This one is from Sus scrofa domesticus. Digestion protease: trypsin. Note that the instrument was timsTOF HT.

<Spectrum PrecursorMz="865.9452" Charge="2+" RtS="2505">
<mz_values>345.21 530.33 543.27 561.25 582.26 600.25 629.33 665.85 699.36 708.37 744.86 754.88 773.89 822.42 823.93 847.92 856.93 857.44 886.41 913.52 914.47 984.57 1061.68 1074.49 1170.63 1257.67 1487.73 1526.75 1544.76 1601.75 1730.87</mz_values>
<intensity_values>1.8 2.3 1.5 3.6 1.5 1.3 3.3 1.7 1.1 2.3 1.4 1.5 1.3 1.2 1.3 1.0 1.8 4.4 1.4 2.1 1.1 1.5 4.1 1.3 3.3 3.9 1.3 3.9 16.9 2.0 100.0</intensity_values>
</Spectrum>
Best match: SVESASGEAFHVGKTPK
Confidence in the match: 0.99
Elemental formula: C75H119N21O26 | Matched intensity: 87% | Cleavages seen: 9 of 16 | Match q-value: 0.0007 | Peptide ends: one end was not made by the enzyme | Residues the ladder does not order: S4-A5, G7-E8, F10-V12, G13-T15, P16-K17
Fragment matches: 1730.87 (p+), 1544.76 (y15+), 857.44 (p-NH3++), 1257.67 (y12+), 1526.75 (y15-H2O+), 561.25 (b6+), 629.33 (y12++), 1170.63 (y11+), 530.33 (y5+), 708.37 (y14++), 913.52 (y8+), 856.93 (p-H2O++), 984.57 (y9+), 1487.73 (b15+), 600.25 (b7-H2O+), 822.42 (y16++), 699.36 (y14-H2O++)